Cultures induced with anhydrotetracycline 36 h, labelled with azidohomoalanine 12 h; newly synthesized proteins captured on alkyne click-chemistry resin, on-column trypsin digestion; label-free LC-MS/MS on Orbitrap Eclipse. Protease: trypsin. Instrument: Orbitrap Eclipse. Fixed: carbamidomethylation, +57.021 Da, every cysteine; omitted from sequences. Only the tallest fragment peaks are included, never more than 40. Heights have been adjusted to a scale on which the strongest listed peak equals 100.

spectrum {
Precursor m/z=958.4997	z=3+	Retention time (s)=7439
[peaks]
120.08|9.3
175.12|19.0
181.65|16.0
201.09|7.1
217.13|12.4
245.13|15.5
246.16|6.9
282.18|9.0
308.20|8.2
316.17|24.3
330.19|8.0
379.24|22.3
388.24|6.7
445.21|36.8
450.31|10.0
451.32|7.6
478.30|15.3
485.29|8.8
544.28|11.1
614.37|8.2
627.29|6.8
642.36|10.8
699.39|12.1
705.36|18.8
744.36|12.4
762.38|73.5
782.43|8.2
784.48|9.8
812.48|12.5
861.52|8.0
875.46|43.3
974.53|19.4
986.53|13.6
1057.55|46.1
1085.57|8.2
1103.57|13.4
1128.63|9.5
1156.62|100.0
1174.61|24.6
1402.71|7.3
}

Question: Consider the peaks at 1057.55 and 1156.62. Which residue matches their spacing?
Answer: Subtraction gives 99.07, which matches the residue mass of valine (V) (99.07).

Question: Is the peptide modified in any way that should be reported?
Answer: Modifications to report: none.

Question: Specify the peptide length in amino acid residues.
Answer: Peptide length = 28 residues.

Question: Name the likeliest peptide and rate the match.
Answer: {"VAFVLHDGFAVPFAEVAEVLGTSEAAAR": "99%"}

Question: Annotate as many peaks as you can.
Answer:
mz,ion
175.12,y1 +R
246.16,y2 +A
388.24,y4 +AA
705.36,y7 +TSE
762.38,y8 +G
875.46,y9 +L
974.53,y10 +V
1103.57,y11 +E
1174.61,y12 +A
1402.71,y14 +EV
782.43,b7
1057.55,b10 +GFA
1156.62,b11 +V
744.36,y8-H2O
1085.57,y11-H2O
201.09,internal AE
217.13,internal PF-CO
245.13,internal PF
316.17,internal PFA
445.21,internal PFAE
544.28,internal PFAEV
120.08,Imm-F

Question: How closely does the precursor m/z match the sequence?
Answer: Computed m/z 958.4993, giving +0.5 ppm error.

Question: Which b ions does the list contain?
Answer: b7, b10 and b11.

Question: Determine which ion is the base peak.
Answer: m/z 1156.62 is identified as b11, representing the first 11 residues (VAFVLHDGFAV), charge 1+.